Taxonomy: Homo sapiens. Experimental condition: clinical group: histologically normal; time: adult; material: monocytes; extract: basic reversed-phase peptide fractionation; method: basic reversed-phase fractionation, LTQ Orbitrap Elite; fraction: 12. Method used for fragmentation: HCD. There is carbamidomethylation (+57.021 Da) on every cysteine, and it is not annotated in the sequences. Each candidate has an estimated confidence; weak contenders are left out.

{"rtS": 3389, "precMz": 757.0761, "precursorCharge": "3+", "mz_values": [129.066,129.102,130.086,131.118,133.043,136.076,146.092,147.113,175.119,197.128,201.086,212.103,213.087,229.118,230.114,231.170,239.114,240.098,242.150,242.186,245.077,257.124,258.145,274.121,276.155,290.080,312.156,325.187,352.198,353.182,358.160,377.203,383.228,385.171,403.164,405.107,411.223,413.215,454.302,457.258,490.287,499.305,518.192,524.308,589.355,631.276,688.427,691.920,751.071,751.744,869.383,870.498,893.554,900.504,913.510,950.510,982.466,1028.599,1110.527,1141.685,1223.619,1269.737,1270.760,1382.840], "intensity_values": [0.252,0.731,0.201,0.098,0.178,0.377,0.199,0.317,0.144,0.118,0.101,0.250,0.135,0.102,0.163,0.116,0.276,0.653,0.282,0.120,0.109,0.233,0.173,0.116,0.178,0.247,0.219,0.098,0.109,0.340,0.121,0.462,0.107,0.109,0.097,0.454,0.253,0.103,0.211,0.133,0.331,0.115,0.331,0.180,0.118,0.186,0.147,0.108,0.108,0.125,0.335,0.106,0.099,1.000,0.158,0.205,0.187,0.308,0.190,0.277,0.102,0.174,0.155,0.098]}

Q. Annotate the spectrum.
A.
ion	m/z
y1 +K	147.113
y2 +E	276.155
y3 +T	377.203
y4 +I	490.287
y5 +V	589.355
y6 +V	688.427
y8 +PD	900.504
y9 +K	1028.599
y10 +L	1141.685
y11 +Q	1269.737
y12^2 +I	691.920
y15^2 +EDI	870.498
y16^2 +C	950.510
b2 +QQ	257.124
y1-18	129.102
y1-17	130.086
y2-18	258.145
b2-18	239.114
b2-17	240.098
b3-18	352.198
b3-17	353.182
b7-18	869.383
b8-18	982.466
b9-18	1110.527
b10-18	1223.619
precursor-18^3	751.071
int(PD)	213.087
int(DI)	229.118
int(QL)	242.150
int(LK)	242.186
int(ED)	245.077
int(LC)	274.121
int(CE)	290.080
int(PDV)	312.156
int(EDI)	358.160
int(LCE)	403.164
int(CED)	405.107
int(PDVV)	411.223
int(LCED)	518.192
int(PDVVI)	524.308
immonium C(cam)	133.043

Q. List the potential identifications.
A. QQLCEDIIQLKPDVVITEK (0.99)

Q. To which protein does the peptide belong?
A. T-complex protein 1 subunit gamma (CCT3, P49368), residues 276 to 294.

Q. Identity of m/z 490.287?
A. The identity of the m/z 490.287 peak is y4: the last 4 residues (ITEK), charge 1+.

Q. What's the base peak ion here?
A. The peak at m/z 900.504 belongs to y8, i.e. the last 8 residues (PDVVITEK), charge 1+.